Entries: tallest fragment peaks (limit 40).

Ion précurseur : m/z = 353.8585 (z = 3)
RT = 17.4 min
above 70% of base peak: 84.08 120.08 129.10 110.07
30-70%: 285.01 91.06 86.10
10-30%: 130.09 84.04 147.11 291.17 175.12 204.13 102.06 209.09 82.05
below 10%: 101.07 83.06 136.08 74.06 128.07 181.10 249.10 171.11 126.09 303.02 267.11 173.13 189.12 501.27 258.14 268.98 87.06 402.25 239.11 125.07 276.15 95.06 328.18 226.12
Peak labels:
m/z 147.11: y1 +K
m/z 74.06: y1++
m/z 204.13: y2 +G
m/z 291.17: y3 +S
m/z 328.18: y6++ +HQV
m/z 129.10: y1-H2O
m/z 130.09: y1-NH3
m/z 501.27: y5-NH3
m/z 84.04: imm. E-H2O
m/z 84.08: imm. K-NH3
m/z 101.07: imm. Q
m/z 102.06: imm. E
m/z 110.07: imm. H
m/z 120.08: imm. F
Top candidate: FKEHQVSGK (0.98)
Modifications: none
Molecular formula: C47H74N14O14
Calculated mass: 1058.5509 Da
Precursor mass error: +2.6 ppm
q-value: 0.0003
From protein: BEM1-interacting protein 1 (BOI1, P38041)
Location: 250-258
Species: Saccharomyces cerevisiae
Precursor neutral mass: 1058.554 Da

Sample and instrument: Origin (species): Saccharomyces cerevisiae. Experimental condition: material: purified Dot1p protein (gel band). Proteins were cut into peptides with trypsin. The experiment used Q Exactive HF as its mass spectrometer.